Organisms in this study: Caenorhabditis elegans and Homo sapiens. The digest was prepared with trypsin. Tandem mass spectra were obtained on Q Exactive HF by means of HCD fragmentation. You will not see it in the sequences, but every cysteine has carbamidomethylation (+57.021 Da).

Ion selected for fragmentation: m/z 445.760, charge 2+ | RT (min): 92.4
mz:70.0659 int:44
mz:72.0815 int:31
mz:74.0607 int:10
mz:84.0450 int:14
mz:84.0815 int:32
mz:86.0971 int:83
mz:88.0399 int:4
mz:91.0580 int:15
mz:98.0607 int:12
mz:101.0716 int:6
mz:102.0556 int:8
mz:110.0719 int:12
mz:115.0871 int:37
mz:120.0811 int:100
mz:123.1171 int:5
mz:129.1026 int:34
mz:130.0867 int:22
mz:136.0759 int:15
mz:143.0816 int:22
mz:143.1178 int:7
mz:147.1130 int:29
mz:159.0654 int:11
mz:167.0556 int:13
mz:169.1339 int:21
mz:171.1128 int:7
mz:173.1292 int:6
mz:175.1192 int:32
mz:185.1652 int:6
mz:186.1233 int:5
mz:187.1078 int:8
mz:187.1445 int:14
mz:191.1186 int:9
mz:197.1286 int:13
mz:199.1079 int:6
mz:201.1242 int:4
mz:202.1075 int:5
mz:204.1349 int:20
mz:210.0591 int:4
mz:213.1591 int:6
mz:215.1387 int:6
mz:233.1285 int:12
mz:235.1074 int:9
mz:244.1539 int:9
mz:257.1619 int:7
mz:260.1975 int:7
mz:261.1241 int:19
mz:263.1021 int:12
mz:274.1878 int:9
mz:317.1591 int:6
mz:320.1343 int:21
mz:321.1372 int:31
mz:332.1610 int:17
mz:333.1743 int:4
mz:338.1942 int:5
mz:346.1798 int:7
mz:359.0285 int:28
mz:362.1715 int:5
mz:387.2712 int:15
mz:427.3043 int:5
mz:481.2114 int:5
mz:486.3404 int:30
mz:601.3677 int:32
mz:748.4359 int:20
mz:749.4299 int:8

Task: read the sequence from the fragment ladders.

Taking the precursor at m/z 445.760 with its charge of 2+, we get a neutral mass of 889.505 Da.

For the y series, read from the C-terminus and start from water plus a proton (19.018):
y1 175.1192: +156.1014 = R
y2 274.1878: +99.0686 = V
y3 387.2712: +113.0834 = L/I
y4 486.3404: +99.0692 = V
y5 601.3677: +115.0273 = D
y6 748.4359: +147.0682 = F
From the last y ion to the intact peptide (MH+): 142.08 = possibly A + A

So far the sequence reads <142.08>FDVLVR, with masses in place of the unread parts. L = Leu or Ile.

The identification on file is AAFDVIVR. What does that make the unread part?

AA accounts for the 142.08 gap (calc. 142.074).
Peptide mass: 889.502 Da (calculated).

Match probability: 0.99
Peak annotations: 120.08 is imm(F) | 86.10 is imm(L/I) | 115.09 is a2 | 175.12 is y1 | 601.37 is y5 | 72.08 is imm(V) | 486.34 is y4 | 143.08 is b2 | 748.44 is y6 | 387.27 is y3 | 274.19 is y2 | 257.16 is y2-NH3 | 362.17 is internal FDV | 88.04 is imm(D)